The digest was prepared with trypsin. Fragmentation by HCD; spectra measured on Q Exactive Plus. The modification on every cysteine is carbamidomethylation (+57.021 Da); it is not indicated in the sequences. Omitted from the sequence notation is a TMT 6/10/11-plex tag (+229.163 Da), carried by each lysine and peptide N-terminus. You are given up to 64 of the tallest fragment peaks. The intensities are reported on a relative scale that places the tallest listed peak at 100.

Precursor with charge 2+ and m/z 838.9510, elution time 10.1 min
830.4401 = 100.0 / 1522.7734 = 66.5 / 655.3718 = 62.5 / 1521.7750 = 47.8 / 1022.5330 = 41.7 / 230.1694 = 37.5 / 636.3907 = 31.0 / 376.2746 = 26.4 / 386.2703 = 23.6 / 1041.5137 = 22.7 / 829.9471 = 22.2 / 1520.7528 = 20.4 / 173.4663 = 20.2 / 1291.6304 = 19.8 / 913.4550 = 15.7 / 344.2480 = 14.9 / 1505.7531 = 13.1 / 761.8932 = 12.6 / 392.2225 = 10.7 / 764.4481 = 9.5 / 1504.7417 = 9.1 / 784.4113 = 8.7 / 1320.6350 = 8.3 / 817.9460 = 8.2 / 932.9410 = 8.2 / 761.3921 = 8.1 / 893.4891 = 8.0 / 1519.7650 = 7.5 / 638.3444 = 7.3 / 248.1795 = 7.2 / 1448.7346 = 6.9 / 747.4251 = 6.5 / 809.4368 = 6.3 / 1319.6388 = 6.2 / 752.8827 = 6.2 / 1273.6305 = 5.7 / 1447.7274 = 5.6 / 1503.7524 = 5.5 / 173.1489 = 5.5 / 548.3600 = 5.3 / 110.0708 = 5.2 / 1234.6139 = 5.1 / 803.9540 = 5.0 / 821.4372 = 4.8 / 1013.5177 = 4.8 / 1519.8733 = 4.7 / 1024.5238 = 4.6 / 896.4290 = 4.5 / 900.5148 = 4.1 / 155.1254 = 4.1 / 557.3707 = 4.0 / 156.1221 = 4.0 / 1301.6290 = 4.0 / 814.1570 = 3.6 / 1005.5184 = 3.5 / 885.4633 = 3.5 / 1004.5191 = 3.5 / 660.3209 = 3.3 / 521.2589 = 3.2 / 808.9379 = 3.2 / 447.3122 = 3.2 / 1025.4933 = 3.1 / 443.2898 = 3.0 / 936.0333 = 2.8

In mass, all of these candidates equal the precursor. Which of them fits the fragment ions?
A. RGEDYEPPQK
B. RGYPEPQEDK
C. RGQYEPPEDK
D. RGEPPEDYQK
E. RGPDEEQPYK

Option E, RGPDEEQPYK.

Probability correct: 99%
Labelled peaks:
| m/z | ion |
|---|---|
| 830.4401 | precursor-NH3^2 |
| 655.3718 | b4 |
| 1022.5330 | y6 |
| 230.1694 | whole tag |
| 636.3907 | y3 |
| 376.2746 | y1 |
| 386.2703 | b1 |
| 1041.5137 | b7 |
| 829.9471 | precursor-H2O^2 |
| 1291.6304 | y9 |
| 913.4550 | b6 |
| 764.4481 | y4 |
| 784.4113 | b5 |
| 893.4891 | y5 |
| 638.3444 | b4-NH3 |
| 747.4251 | y4-NH3 |
| 1273.6305 | y9-H2O |
| 1234.6139 | y8 |
| 1013.5177 | a7 |
| 896.4290 | b6-NH3 |
| 1301.6290 | b9 |
| 1005.5184 | y6-H2O iso1 |
| 885.4633 | a6 |
| 1004.5191 | y6-H2O |
| 521.2589 | b7^2 |
| 443.2898 | b2 |